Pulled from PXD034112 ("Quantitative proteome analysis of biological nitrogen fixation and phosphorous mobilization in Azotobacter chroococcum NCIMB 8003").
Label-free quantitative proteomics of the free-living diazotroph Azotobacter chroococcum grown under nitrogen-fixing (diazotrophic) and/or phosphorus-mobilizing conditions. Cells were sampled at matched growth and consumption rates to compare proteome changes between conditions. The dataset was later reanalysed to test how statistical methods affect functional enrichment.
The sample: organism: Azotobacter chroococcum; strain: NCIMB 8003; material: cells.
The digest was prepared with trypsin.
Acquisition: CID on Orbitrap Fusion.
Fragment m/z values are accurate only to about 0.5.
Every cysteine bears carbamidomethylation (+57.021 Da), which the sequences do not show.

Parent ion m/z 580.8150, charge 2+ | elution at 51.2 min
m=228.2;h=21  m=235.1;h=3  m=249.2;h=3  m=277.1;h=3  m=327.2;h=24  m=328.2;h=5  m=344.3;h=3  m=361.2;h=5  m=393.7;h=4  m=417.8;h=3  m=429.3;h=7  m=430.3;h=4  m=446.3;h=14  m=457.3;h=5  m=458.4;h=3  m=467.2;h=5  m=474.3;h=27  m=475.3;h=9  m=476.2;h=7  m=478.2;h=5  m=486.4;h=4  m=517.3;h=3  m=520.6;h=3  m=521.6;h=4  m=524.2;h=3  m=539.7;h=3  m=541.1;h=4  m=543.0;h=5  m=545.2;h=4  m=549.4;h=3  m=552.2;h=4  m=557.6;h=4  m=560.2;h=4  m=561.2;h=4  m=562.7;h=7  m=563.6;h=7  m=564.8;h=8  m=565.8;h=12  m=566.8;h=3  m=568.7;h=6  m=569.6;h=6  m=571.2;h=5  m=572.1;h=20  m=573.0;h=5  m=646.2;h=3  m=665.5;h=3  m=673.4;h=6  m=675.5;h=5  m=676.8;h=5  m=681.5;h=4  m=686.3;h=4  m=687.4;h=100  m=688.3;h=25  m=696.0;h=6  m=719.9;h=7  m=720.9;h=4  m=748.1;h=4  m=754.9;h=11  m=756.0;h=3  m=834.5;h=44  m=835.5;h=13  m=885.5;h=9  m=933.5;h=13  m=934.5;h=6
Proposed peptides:
- LNVFPDGGVSR (almost certain)
Modifications: none | Calculated mass: 1159.5986 Da | Share of listed intensity explained: 57% | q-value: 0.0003 | Precursor neutral mass: 1159.615 Da
Peak annotations: 228.2 b2, 327.2 b3, 361.2 y3, 446.3 a4, 474.3 b4, 475.3 y5, 572.1 prec-H2O(2+), 687.4 y7, 688.3 y7 13C, 834.5 y8, 835.5 y8 13C, 933.5 y9, 934.5 y9 13C